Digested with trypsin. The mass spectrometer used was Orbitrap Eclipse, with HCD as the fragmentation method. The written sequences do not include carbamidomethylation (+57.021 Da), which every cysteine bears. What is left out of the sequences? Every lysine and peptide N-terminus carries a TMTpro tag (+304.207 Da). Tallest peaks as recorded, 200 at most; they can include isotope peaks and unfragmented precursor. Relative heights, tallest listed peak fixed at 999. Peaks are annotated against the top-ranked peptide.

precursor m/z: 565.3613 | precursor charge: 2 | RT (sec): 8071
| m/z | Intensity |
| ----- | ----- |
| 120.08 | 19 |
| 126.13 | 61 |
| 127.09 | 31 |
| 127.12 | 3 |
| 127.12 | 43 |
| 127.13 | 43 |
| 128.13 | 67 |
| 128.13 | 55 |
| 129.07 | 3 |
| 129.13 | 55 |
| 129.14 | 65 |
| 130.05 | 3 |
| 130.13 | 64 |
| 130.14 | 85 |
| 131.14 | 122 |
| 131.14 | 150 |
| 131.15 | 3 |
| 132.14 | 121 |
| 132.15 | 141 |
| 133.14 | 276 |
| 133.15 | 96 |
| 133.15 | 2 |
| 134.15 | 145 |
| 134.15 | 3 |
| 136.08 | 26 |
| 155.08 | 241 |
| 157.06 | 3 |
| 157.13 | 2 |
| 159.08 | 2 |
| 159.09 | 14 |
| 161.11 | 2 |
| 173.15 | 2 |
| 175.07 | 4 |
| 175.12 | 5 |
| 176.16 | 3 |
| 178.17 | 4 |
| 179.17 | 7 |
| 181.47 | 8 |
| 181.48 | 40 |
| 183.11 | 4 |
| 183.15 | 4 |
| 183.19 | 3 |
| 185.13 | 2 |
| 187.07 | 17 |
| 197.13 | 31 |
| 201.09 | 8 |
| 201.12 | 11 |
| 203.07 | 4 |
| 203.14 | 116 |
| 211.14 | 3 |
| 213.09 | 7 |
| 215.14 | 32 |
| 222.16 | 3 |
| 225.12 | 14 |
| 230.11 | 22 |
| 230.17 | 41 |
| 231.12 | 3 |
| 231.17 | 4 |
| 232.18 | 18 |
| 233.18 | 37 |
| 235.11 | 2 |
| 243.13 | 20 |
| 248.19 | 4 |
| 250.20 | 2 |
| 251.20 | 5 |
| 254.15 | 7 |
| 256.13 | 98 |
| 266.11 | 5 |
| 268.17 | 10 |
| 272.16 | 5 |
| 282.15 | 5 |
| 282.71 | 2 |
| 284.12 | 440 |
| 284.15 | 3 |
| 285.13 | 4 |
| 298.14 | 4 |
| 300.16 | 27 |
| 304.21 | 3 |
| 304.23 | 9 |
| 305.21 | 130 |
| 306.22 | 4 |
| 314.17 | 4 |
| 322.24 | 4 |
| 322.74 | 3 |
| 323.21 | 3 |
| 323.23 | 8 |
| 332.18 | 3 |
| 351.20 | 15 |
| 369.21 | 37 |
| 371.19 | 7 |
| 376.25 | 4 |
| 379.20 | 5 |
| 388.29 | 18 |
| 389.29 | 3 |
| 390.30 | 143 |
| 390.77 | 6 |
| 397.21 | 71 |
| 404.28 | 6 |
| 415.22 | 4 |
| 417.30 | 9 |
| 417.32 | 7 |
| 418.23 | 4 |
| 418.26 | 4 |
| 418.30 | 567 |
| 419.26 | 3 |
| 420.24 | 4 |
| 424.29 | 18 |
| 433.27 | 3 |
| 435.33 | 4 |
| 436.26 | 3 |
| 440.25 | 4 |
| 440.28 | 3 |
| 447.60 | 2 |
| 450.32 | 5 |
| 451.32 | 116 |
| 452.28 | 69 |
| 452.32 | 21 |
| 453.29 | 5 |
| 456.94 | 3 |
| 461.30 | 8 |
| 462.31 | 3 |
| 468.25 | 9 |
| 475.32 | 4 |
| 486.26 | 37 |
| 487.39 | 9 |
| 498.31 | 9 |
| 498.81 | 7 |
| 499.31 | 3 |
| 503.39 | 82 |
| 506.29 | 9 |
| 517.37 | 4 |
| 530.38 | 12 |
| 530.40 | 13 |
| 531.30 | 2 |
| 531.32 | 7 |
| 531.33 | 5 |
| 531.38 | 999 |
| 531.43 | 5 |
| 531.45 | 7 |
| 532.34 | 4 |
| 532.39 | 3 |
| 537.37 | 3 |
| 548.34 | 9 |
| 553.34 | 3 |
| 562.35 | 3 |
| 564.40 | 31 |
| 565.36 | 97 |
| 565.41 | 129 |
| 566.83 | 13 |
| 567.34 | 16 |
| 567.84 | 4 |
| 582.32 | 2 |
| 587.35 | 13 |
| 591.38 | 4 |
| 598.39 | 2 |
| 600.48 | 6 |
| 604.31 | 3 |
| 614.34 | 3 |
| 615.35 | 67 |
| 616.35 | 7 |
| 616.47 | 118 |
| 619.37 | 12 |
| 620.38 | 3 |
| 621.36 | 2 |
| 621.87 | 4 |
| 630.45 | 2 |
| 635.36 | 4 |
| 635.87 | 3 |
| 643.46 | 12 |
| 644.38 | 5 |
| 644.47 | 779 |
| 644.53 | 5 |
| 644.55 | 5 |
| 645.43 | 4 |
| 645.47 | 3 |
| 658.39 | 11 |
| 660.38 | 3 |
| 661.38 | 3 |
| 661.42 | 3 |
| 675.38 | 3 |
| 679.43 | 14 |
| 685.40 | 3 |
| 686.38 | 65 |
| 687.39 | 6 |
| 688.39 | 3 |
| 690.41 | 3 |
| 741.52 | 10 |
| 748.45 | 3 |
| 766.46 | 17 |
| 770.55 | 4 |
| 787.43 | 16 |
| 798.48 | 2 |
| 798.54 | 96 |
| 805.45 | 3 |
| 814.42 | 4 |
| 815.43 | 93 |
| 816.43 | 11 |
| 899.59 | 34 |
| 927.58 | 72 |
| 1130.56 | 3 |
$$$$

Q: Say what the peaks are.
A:
126.13: tag reporter
127.09: internal PG-CO
127.12: tag reporter
127.12: tag reporter
127.13: tag reporter
128.13: tag reporter
128.13: tag reporter
129.13: tag reporter
129.14: tag reporter
130.13: tag reporter
130.14: tag reporter
131.14: tag reporter
131.14: tag reporter
131.15: tag reporter
132.14: tag reporter
132.15: tag reporter
133.14: tag reporter
133.15: tag reporter
133.15: tag reporter
134.15: tag reporter
134.15: tag reporter
155.08: internal PG
159.08: internal GE-CO
183.15: internal LP-CO
185.13: y2-H2O
187.07: internal GE
203.14: y2
211.14: internal LP
215.14: internal EL-CO
225.12: internal EL-H2O
243.13: internal EL
266.11: internal PGE-H2O
268.17: internal LPG
282.15: internal GEL-H2O
284.12: internal PGE
285.13: internal PGE isotope
300.16: internal GEL
305.21: cleaved tag
306.22: cleaved tag isotope
314.17: y3-H2O
332.18: y3
371.19: y4-H2O
390.30: a1
397.21: internal LPGE
418.30: b1
468.25: y5-H2O
486.26: y5
503.39: a2
531.38: b2
565.36: parent^2+
616.47: a3
644.47: b3
741.52: b4
770.55: a5
798.54: b5
899.59: a6
927.58: b6

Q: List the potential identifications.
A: LLLPGELA (prob. 90%)

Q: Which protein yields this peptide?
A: Histone H2B type 3-B (H2BC26, Q8N257, Homo sapiens), residues 101 to 108; it is shared, with other genes numbering 27.

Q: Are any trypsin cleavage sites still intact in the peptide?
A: No missed sites.